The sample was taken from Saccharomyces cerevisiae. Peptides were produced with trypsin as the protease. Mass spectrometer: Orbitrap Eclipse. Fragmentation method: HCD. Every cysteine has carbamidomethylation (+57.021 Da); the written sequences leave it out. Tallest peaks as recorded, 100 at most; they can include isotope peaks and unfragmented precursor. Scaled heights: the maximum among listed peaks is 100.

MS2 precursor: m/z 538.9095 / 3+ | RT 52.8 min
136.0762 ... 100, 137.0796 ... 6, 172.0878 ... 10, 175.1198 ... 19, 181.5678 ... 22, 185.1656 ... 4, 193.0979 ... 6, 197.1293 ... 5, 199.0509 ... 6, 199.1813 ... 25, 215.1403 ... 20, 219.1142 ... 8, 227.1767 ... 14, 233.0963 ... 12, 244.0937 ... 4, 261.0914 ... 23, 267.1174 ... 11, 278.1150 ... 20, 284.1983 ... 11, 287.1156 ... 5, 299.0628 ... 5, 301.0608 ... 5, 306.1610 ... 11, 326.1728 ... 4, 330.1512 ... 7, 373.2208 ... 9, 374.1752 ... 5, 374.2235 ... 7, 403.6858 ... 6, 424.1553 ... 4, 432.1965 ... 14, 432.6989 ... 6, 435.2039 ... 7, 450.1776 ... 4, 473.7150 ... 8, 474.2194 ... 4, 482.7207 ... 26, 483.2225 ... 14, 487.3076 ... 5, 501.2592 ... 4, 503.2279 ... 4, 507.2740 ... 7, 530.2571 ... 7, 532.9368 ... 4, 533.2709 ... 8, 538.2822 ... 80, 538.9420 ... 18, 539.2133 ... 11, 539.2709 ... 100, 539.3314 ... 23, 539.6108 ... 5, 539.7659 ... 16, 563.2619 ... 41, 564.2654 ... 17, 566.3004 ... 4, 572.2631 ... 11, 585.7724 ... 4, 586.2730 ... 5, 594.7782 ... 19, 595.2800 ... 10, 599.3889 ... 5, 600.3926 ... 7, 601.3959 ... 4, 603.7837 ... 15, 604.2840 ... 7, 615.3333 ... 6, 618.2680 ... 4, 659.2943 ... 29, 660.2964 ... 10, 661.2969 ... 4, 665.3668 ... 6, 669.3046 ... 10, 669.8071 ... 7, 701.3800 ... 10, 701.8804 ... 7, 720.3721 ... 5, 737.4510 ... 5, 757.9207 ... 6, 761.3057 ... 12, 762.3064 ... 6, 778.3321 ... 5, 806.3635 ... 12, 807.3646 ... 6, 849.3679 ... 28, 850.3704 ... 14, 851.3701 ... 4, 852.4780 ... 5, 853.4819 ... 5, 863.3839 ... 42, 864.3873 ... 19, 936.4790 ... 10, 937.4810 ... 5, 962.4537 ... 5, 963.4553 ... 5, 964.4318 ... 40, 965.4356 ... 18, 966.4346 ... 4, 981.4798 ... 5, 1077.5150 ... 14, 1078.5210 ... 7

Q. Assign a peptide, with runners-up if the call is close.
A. GGYMELTGFSHEMR
How sure: secure

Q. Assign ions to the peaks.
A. 175.1198 = y1, 306.1610 = y2, 435.2039 = y3, 572.2631 = y4, 659.2943 = y5, 330.1512 = y5^2, 806.3635 = y6, 403.6858 = y6^2, 863.3839 = y7, 432.1965 = y7^2, 964.4318 = y8, 482.7207 = y8^2, 1077.5150 = y9, 603.7837 = y10^2, 669.3046 = y11^2, 278.1150 = b3, 473.7150 = y8-H2O^2, 530.2571 = y9-H2O^2, 594.7782 = y10-H2O^2, 197.1293 = internal LT-H2O, 215.1403 = internal LT, 233.0963 = internal ME-CO, 261.0914 = internal ME, 374.1752 = internal MEL, 424.1553 = internal YME, 136.0762 = immonium Y, 137.0796 = immonium Y 13C, 432.6989 = y7^2 13C, 474.2194 = y8-H2O^2 13C, 483.2225 = y8^2 13C, 595.2800 = y10-H2O^2 13C, 604.2840 = y10^2 13C, 660.2964 = y5 13C, 661.2969 = y5 13C2, 669.8071 = y11^2 13C, 807.3646 = y6 13C, 864.3873 = y7 13C, 965.4356 = y8 13C, 966.4346 = y8 13C2, 1078.5210 = y9 13C

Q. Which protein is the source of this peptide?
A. Alanine aminotransferase, mitochondrial (ALT1, P52893), residues 422 to 435.